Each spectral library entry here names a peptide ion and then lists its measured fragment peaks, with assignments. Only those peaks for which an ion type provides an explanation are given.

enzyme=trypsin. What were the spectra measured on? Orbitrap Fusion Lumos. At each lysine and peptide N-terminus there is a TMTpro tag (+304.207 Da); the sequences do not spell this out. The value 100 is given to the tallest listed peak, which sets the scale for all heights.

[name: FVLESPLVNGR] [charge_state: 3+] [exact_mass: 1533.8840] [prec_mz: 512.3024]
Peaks
305.214, 32% [intact tag]
328.198, 29% [y6 2+]
346.183, 22% [y3]
445.251, 50% [y4]
452.284, 71% [b1]
551.352, 100% [b2]
558.334, 37% [y5]
655.387, 93% [y6]
664.435, 48% [b3]
742.419, 31% [y7]
793.482, 15% [b4]
871.460, 14% [y8]
//
Assignment confidence: 99%

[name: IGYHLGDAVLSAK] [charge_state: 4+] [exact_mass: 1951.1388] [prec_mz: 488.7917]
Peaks
110.071, 12% [immonium H]
201.123, 2% [internal LS]
261.682, 2% [y2 2+]
286.139, 2% [internal LGD]
305.214, 4% [intact tag]
357.176, 1% [internal LGDA]
388.223, 42% [b4 2+]
390.303, 1% [a1]
418.297, 4% [b1]
444.765, 13% [b5 2+]
451.318, 48% [y1]
473.276, 8% [b6 2+]
475.317, 5% [b2]
522.355, 22% [y2]
530.789, 100% [b7 2+]
566.307, 61% [b8 2+]
609.387, 26% [y3]
615.841, 11% [b9 2+]
638.381, 26% [b3]
722.471, 2% [y4]
775.440, 7% [b4]
//
Assignment confidence: 99%

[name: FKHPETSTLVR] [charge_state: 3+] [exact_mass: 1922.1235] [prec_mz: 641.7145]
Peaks
175.119, 100% [y1]
274.187, 23% [y2]
305.215, 10% [intact tag]
442.799, 10% [b2 2+]
511.325, 29% [b3 2+]
676.399, 9% [y6]
902.491, 40% [y8]
1039.547, 9% [y9]
//
Assignment confidence: 99%

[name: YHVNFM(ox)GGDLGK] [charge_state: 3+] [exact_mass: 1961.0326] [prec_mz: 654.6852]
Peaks
303.172, 57% [b2 2+]
305.214, 24% [intact tag]
352.705, 22% [b3 2+]
409.728, 100% [b4 2+]
440.283, 17% [a1]
451.321, 36% [y1]
468.278, 67% [b1]
483.262, 31% [b5 2+]
508.342, 97% [y2]
556.779, 15% [b6 2+]
577.344, 14% [a2]
605.336, 81% [b2]
621.427, 37% [y3]
704.406, 25% [b3]
736.450, 12% [y4]
793.478, 20% [y5]
818.450, 20% [b4]
850.497, 48% [y6]
933.535, 18% [y7-CH4SO]
1080.602, 9% [y8-CH4SO]
//
Assignment confidence: 99%

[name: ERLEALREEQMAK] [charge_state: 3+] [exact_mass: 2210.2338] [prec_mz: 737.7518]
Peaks
305.217, 5% [intact tag]
434.258, 4% [b1]
451.320, 6% [y1]
522.358, 7% [y2]
586.860, 7% [b7 2+]
590.360, 5% [b2]
593.336, 6% [y12 3+]
651.379, 4% [b8 2+]
653.399, 5% [y3]
690.386, 10% [y9 2+]
715.901, 15% [b9 2+]
731.746, 13% [prec-H2O 3+]
732.078, 100% [prec-NH3 3+]
811.446, 4% [y11 2+]
832.489, 10% [b4]
845.454, 4% [b11 2+]
880.971, 10% [b12 2+]
//
Assignment confidence: 99%